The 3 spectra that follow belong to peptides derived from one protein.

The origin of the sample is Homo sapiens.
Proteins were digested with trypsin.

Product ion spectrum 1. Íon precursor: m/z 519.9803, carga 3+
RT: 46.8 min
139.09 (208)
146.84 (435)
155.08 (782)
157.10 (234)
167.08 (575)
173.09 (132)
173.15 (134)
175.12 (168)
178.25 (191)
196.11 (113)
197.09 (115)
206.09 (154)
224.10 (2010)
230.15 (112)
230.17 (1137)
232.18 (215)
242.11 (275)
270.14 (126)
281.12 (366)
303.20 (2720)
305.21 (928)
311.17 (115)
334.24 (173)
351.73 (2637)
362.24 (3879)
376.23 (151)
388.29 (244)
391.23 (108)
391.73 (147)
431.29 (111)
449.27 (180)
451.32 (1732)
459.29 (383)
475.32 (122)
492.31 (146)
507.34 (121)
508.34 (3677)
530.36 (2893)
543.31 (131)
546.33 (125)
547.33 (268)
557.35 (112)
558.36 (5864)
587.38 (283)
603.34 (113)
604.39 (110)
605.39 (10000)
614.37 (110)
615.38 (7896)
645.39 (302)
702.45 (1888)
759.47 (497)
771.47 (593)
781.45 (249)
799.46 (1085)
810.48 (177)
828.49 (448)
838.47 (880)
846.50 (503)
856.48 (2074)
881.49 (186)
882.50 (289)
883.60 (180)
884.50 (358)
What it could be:
  (tmtpro)-GPVGPSGPPGK(tmtpro) 99%
Marked peaks:
451.32,y1+ +K(tmtpro)
508.34,y2+ +G
605.39,y3+ +P
303.20,y3++
702.45,y4+ +P
351.73,y4++
759.47,y5+ +G
846.50,y6+ +S
362.24,b1+ +(tmtpro)-G
459.29,b2+ +P
558.36,b3+ +V
615.38,b4+ +G
799.46,b6+ +PS
856.48,b7+ +G
587.38,y3-H2O+
828.49,y6-H2O+
781.45,b6-H2O+
838.47,b7-H2O+
334.24,a1+
431.29,a2+
530.36,a3+
771.47,a6+
155.08,internal GP
157.10,internal VG
224.10,internal GPS-H2O
242.11,internal GPS
305.21,cleaved tag

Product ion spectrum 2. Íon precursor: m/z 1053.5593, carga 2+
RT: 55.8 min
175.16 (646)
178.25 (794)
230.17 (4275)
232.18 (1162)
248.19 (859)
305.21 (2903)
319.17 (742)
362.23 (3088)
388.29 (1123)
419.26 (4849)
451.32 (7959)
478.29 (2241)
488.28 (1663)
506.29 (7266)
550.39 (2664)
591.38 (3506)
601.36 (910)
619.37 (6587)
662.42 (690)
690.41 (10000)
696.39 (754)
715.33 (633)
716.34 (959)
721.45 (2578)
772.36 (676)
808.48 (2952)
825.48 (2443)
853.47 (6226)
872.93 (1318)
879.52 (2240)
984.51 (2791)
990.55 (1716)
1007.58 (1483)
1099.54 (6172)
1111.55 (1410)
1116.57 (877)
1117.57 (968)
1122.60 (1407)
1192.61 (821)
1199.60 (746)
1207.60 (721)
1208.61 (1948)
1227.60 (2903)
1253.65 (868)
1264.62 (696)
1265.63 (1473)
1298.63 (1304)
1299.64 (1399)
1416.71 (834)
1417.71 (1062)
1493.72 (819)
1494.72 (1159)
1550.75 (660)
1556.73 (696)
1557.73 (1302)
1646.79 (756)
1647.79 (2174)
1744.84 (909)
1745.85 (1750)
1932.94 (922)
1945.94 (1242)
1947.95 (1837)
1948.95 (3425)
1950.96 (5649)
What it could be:
  (tmtpro)-NSIAYMDQASGNVK(tmtpro) 99%
Marked peaks:
451.32,y1+ +K(tmtpro)
550.39,y2+ +V
721.45,y4+ +GN
808.48,y5+ +S
879.52,y6+ +A
1007.58,y7+ +Q
1122.60,y8+ +D
1253.65,y9+ +M
1416.71,y10+ +Y
419.26,b1+ +(tmtpro)-N
506.29,b2+ +S
619.37,b3+ +I
690.41,b4+ +A
853.47,b5+ +Y
984.51,b6+ +M
1099.54,b7+ +D
1227.60,b8+ +Q
1298.63,b9+ +A
1556.73,b12+ +SGN
990.55,y7-NH3+
488.28,b2-H2O+
601.36,b3-H2O+
478.29,a2+
591.38,a3+
662.42,a4+
825.48,a5+
1199.60,a8+
305.21,cleaved tag
1299.64,b9+ 13C
1417.71,y10+ 13C
1557.73,b12+ 13C

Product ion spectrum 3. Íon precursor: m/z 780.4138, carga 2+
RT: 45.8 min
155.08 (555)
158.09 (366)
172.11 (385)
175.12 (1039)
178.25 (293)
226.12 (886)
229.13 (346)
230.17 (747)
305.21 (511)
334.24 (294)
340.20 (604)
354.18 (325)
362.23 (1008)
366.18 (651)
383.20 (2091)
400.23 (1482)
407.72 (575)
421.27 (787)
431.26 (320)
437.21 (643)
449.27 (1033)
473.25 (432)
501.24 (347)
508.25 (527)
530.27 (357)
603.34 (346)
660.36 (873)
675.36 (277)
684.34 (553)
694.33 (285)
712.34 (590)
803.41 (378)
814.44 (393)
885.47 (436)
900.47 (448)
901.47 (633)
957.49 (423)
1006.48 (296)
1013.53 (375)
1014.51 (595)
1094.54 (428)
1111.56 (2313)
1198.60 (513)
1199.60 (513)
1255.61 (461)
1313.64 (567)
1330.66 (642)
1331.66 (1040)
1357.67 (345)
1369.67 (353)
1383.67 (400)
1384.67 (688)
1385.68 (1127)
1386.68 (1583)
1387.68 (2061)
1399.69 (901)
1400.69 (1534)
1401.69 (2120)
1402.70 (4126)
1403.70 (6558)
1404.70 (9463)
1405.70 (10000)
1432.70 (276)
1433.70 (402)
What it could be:
  (tmtpro)-GSPGGPGAAGFPGAR 99%
Marked peaks:
175.12,y1+ +R
400.23,y4+ +PGA
675.36,y7+ +AGF
803.41,y9+ +GA
900.47,y10+ +P
957.49,y11+ +G
1014.51,y12+ +G
1111.56,y13+ +P
1198.60,y14+ +S
362.23,b1+ +(tmtpro)-G
449.27,b2+ +S
603.34,b4+ +PG
660.36,b5+ +G
814.44,b7+ +PG
885.47,b8+ +A
1013.53,b10+ +AG
158.09,y1-NH3+
229.13,y2-NH3+
383.20,y4-NH3+
530.27,y5-NH3+
1094.54,y13-NH3+
431.26,b2-H2O+
334.24,a1+
421.27,a2+
226.12,internal PGA
354.18,internal PGAAG
366.18,internal PGGPG
437.21,internal PGGPGA
501.24,internal PGAAGF
305.21,cleaved tag
1199.60,y14+ 13C

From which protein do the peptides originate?
Collagen alpha-1(III) chain (COL3A1, P02461).

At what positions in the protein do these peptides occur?
GSPGGPGAAGFPGAR (864-878), GPVGPSGPPGK (1140-1150), NSIAYMDQASGNVK (1374-1387).

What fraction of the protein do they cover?
They cover 3% of the protein, 40 of its 1466 residues.